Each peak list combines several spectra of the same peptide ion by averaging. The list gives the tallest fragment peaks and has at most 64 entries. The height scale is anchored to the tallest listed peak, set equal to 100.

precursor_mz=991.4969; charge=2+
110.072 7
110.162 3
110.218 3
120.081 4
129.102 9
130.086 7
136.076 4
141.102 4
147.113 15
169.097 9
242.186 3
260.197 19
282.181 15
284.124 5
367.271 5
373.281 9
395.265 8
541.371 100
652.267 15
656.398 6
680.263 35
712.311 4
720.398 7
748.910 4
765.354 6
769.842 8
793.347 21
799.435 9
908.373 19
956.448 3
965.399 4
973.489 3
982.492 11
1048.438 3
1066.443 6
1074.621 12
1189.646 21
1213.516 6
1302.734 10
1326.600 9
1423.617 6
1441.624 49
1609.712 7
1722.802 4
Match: Q[-17.0265]GTDTGHLN[+0.9840]GTFLDPALIK - very high
Formula: C88H136N22O30
Explained intensity: 96%
Backbone bonds with an ion: 15 of 18
Stretches of unproven order: Q1-D4
Ions assigned:
110.072: immonium H
120.081: immonium F
129.102: y1-18
130.086: y1-17
141.102: internal PA-28
147.113: y1
169.097: internal PA
242.186: y2-18
260.197: y2
282.181: internal PAL
284.124: internal DPA
373.281: y3
395.265: internal PALI
541.371: y5
652.267: a7
656.398: y6
680.263: b7
712.311: b14-18^2
720.398: y13^2
748.910: y14^2
765.354: a8
769.842: b15^2
793.347: b8
799.435: y15^2
908.373: b9
965.399: b10
982.492: p-18^2
1048.438: b11-18
1066.443: b11
1074.621: y10
1189.646: y11
1213.516: b12
1302.734: y12
1326.600: b13
1423.617: b14-18
1441.624: b14
1609.712: b16
1722.802: b17

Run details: Species of origin: Escherichia coli. Peptide fragmentation: HCD.